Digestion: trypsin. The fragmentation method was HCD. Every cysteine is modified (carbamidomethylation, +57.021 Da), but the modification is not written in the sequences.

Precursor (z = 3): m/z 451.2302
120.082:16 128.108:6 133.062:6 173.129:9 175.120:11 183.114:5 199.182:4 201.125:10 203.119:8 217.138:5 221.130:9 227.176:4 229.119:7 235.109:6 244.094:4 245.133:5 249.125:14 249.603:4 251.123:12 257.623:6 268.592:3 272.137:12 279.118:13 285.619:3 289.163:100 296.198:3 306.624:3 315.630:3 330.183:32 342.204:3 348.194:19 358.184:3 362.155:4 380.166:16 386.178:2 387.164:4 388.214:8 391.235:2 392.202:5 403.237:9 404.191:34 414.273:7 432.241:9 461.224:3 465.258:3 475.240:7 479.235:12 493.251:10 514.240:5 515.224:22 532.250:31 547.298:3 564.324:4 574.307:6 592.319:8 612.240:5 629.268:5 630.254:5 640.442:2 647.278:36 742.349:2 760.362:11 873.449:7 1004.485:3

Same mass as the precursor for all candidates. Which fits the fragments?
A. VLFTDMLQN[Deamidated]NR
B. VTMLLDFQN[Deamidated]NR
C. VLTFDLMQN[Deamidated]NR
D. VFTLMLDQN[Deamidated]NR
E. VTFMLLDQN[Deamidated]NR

E; VTFMLLDQN[Deamidated]NR. How many b and y ions match? 4 for A, 5 for B, 4 for C, 9 for D and 12 for E.

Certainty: firm
Peak assignments:
  175.120 y1
  289.163 y2
  404.191 y3
  532.250 y4
  647.278 y5
  760.362 y6
  873.449 y7
  1004.485 y8
  201.125 b2
  348.194 b3
  479.235 b4
  592.319 b5
  272.137 y2-NH3
  386.178 y3-H2O
  387.164 y3-NH3
  514.240 y4-H2O
  515.224 y4-NH3
  629.268 y5-H2O
  630.254 y5-NH3
  315.630 y5-NH3++
  742.349 y6-H2O
  183.114 b2-H2O
  330.183 b3-H2O
  461.224 b4-H2O
  574.307 b5-H2O
  173.129 a2
  564.324 a5
  199.182 LL-CO internal
  217.138 ML-CO internal
  221.130 TF-CO internal
  227.176 LL internal
  229.119 LD internal
  244.094 DQ internal
  245.133 ML internal
  249.125 TF internal
  251.123 FM-CO internal
  279.118 FM internal
  342.204 LLD internal
  362.155 TFM-H2O internal
  380.166 TFM internal
  392.202 FML internal
  493.251 TFML internal
  120.082 imm(F)